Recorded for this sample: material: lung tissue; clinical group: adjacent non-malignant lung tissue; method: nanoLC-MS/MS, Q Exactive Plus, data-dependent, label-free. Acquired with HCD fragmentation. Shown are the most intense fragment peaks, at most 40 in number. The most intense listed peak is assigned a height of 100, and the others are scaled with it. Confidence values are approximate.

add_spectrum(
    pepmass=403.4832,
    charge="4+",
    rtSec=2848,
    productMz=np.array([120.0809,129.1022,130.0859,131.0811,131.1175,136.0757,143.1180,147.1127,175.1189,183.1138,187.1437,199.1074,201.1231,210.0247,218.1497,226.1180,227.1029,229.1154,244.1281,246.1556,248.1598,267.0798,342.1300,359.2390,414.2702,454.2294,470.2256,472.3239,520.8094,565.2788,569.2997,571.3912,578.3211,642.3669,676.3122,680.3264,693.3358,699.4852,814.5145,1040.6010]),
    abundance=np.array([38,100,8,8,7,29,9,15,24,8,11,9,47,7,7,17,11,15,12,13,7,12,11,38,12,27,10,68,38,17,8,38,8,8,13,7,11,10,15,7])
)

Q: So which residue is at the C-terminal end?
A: Arginine, i.e. R.

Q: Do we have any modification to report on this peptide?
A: No, nothing to report.

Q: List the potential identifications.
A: {"VEVKDPEDKVILAR": 0.99}

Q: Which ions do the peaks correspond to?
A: y1 at 175.1189, int PE-28 at 199.1074, a2 at 201.1231, int PE at 227.1029, b2 at 229.1154, int KD at 244.1281, y2 at 246.1556, int DPE at 342.1300, y3 at 359.2390, int KDPE at 470.2256, y4 at 472.3239, y9(2+) at 520.8094, y5 at 571.3912, y10(2+) at 578.3211, y11(2+) at 642.3669, y6 at 699.4852, y7 at 814.5145, y9 at 1040.6010

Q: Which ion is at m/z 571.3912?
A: m/z 571.3912: y5, the last 5 residues (VILAR), charge 1+.

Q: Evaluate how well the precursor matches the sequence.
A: The mass error is -0.1 ppm, as the calculated m/z is 403.4833.

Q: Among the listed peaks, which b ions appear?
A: b2.